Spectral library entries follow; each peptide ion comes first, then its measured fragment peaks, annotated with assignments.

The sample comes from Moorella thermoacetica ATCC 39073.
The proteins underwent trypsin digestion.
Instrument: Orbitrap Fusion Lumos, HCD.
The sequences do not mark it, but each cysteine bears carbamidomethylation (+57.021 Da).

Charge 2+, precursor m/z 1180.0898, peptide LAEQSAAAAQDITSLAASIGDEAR
- 157.133 | 12 "a2"
- 175.119 | 24 "y1"
- 178.240 | 18
- 185.129 | 19 "b2"
- 201.087 | 17 "internal-AE"
- 230.113 | 13 "internal-SAA"
- 240.098 | 20 "internal-EQ-H2O"
- 246.156 | 36 "y2"
- 254.150 | 10
- 258.109 | 21 "internal-EQ"
- 283.140 | 10
- 301.151 | 11 "internal-SAAA"
- 309.119 | 9
- 314.171 | 18 "b3"
- 325.187 | 17
- 327.129 | 15
- 329.145 | 19 "internal-AEQ"
- 341.145 | 16
- 343.199 | 9 "internal-SLAA"
- 375.199 | 69 "y3"
- 380.157 | 9
- 383.193 | 10
- 396.227 | 13
- 398.167 | 19
- 412.180 | 17
- 414.240 | 10
- 416.178 | 9 "internal-AEQS"
- 442.235 | 12 "b4"
- 454.231 | 14
- 469.205 | 19
- 487.215 | 11
- 525.268 | 9
- 529.259 | 10 "b5"
- 540.240 | 14
- 547.248 | 59 "y5"
- 555.283 | 10
- 558.252 | 20
- 582.289 | 13 "b6-H2O"
- 600.299 | 16 "b6"
- 629.289 | 15
- 653.328 | 11 "b7-H2O"
- 660.329 | 26 "y6"
- 671.336 | 19 "b7"
- 724.363 | 10 "b8-H2O"
- 742.373 | 16 "b8"
- 747.365 | 60 "y7"
- 813.416 | 10 "b9"
- 818.401 | 66 "y8"
- 889.438 | 82 "y9"
- 1002.521 | 28 "y10"
- 1089.552 | 58 "y11"
- 1190.602 | 90 "y12"
- 1303.689 | 68 "y13"
- 1418.711 | 68 "y14"
- 1528.764 | 11 "y15-H2O"
- 1529.759 | 23 "y15-NH3"
- 1530.723 | 12
- 1546.774 | 64 "y15"
- 1617.809 | 100 "y16"
- 1688.846 | 77 "y17"
- 1759.889 | 46 "y18"
- 1830.923 | 20 "y19"
- 1917.971 | 16
- 1918.952 | 16
Match confidence: very high, 99%

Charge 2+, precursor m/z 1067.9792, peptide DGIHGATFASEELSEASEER
- 110.072 | 42 "imm H"
- 129.102 | 4
- 164.082 | 8
- 175.119 | 18 "y1"
- 178.245 | 43
- 190.303 | 4
- 195.088 | 10 "internal-HG"
- 248.115 | 6
- 251.149 | 3 "internal-IH"
- 266.125 | 8 "internal-HGA"
- 304.162 | 19 "y2"
- 308.171 | 6 "internal-GIH"
- 326.182 | 4
- 349.162 | 5
- 367.172 | 4 "internal-HGAT"
- 377.194 | 6
- 395.203 | 23 "a4"
- 405.192 | 4 "b4-H2O"
- 406.173 | 4
- 423.198 | 37 "b4"
- 436.228 | 4
- 452.225 | 4 "a5"
- 479.271 | 4
- 480.222 | 21 "b5"
- 514.249 | 5
- 520.237 | 6 "y4"
- 523.265 | 7 "a6"
- 533.244 | 5 "b6-H2O"
- 551.259 | 21 "b6"
- 591.273 | 18 "y5"
- 634.292 | 13 "b7-H2O"
- 652.302 | 16 "b7"
- 720.313 | 3 "y6"
- 771.381 | 4 "a8"
- 781.368 | 9 "b8-H2O"
- 790.329 | 3 "y7-NH3"
- 799.375 | 8 "b8"
- 807.346 | 16 "y7"
- 870.417 | 10 "b9"
- 916.407 | 12 "b18²⁺"
- 920.436 | 18 "y8"
- 925.416 | 55 "y17²⁺"
- 930.405 | 4
- 957.448 | 4 "b10"
- 964.424 | 4
- 1010.457 | 9 "y19²⁺"
- 1049.470 | 18 "y9"
- 1050.534 | 7
- 1058.971 | 21 "precursor-H2O²⁺"
- 1178.516 | 16 "y10"
- 1215.527 | 6 "b12"
- 1265.550 | 41 "y11"
- 1318.584 | 4 "y12-H2O"
- 1336.587 | 50 "y12"
- 1483.652 | 43 "y13"
- 1566.710 | 5 "y14-H2O"
- 1584.704 | 52 "y14"
- 1585.684 | 6
- 1637.755 | 4
- 1655.743 | 27 "y15"
- 1694.748 | 10 "y16-H2O"
- 1712.764 | 100 "y16"
- 1713.734 | 16
- 1849.802 | 4 "y17"
Match confidence: very high, 99%

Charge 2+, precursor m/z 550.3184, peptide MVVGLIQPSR
- 110.072 | 4
- 120.081 | 4
- 129.103 | 9
- 136.076 | 18
- 147.113 | 4
- 157.134 | 6
- 158.101 | 15
- 169.134 | 4
- 171.150 | 7 "internal-VV-CO"
- 173.129 | 7
- 175.119 | 12 "y1"
- 178.248 | 6
- 183.113 | 5
- 185.128 | 3
- 185.165 | 5
- 199.145 | 6 "internal-VV"
- 201.123 | 7
- 203.121 | 80 "a2"
- 213.087 | 6
- 213.161 | 5
- 231.117 | 40 "b2"
- 235.144 | 3
- 242.150 | 3 "internal-IQ"
- 258.145 | 4
- 265.120 | 3
- 270.181 | 8 "internal-VGL"
- 282.179 | 3
- 293.114 | 7
- 302.151 | 3
- 320.162 | 3
- 330.184 | 3 "b3"
- 341.184 | 4
- 342.177 | 6 "y3-NH3"
- 359.204 | 24 "y3"
- 376.151 | 3
- 387.200 | 4
- 394.161 | 9
- 401.222 | 5
- 437.212 | 5
- 469.251 | 4 "y4-H2O"
- 470.238 | 5 "y4-NH3"
- 472.296 | 4 "a5"
- 487.263 | 23 "y4"
- 500.289 | 3 "b5"
- 502.298 | 3
- 599.416 | 3
- 600.346 | 37 "y5"
- 672.404 | 16
- 684.393 | 7
- 689.383 | 3
- 713.432 | 12 "y6"
- 728.458 | 5
- 770.453 | 84 "y7"
- 783.434 | 4
- 800.462 | 13
- 802.471 | 3
- 857.508 | 3
- 869.522 | 100 "y8"
- 899.536 | 10
- 901.537 | 5
- 913.547 | 4
- 914.541 | 8
- 968.589 | 7 "y9"
- 1000.577 | 3
Match confidence: very high, 99%

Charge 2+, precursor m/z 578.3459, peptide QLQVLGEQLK
- 129.103 | 12 "y1-H2O"
- 147.113 | 12 "y1"
- 157.134 | 77
- 169.134 | 13
- 173.092 | 13
- 175.119 | 16
- 185.129 | 58
- 185.165 | 23
- 196.145 | 12
- 197.129 | 27
- 201.088 | 16
- 201.123 | 8
- 212.103 | 10
- 213.160 | 12
- 214.155 | 23 "a2"
- 224.139 | 14 "b2-H2O"
- 225.123 | 8 "b2-NH3"
- 242.150 | 12 "b2"
- 256.166 | 19
- 260.197 | 7 "y2"
- 270.109 | 7
- 300.156 | 7 "internal-LGE"
- 315.130 | 11 "internal-GEQ"
- 316.114 | 24
- 325.187 | 8
- 350.182 | 9
- 352.198 | 9 "b3-H2O"
- 353.182 | 53 "b3-NH3"
- 359.189 | 8
- 370.204 | 7
- 371.239 | 18
- 388.256 | 7 "y3"
- 428.214 | 9 "internal-LGEQ"
- 429.197 | 7
- 451.267 | 7 "b4-H2O"
- 452.256 | 7 "b4-NH3"
- 455.266 | 10
- 472.289 | 67
- 500.236 | 11
- 513.716 | 8
- 520.257 | 7
- 543.326 | 85
- 568.763 | 12
- 569.257 | 8
- 569.336 | 36 "precursor-H2O²⁺"
- 574.320 | 47 "y5"
- 613.385 | 9
- 656.410 | 60
- 687.405 | 50 "y6"
- 692.348 | 17
- 771.437 | 86
- 786.473 | 33 "y7"
- 799.444 | 10
- 828.483 | 16
- 846.409 | 11
- 878.477 | 8 "b8-H2O"
- 882.469 | 8
- 897.508 | 17 "y8-NH3"
- 900.479 | 60
- 914.529 | 26 "y8"
- 942.533 | 11
- 959.494 | 11
- 971.517 | 100
- 1001.503 | 17
Match confidence: high, 90%